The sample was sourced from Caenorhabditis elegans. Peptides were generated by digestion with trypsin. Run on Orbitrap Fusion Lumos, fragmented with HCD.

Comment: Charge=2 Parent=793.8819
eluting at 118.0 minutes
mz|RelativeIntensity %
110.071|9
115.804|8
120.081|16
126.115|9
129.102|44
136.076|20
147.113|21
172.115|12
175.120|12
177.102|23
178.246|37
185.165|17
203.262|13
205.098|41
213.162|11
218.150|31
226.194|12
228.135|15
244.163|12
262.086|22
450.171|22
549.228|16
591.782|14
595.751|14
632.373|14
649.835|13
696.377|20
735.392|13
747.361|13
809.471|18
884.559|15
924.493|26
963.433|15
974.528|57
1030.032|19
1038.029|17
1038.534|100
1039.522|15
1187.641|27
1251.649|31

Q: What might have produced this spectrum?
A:
1. TSM(ox)NVNDIFM(ox)AIAK, 99%

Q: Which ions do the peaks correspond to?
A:
imm F 120.081
y(1)-H2O 129.102
y(1) 147.113
y(2) 218.150
b(4) 450.171
b(5) 549.228
y(6) 696.377
y(7) 809.471
y(8) 924.493
y(9) 1038.534
y(11)-CH4SO 1187.641
y(11) 1251.649

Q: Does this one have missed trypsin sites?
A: Missed sites: 0.

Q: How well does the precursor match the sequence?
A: The computed m/z is 793.8813; the error is therefore +0.8 ppm.

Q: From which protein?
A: small monomeric GTPase (rab-5, P91857), residues 165 to 178.

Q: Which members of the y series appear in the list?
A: y1, y2, y6, y7, y8, y9 and y11.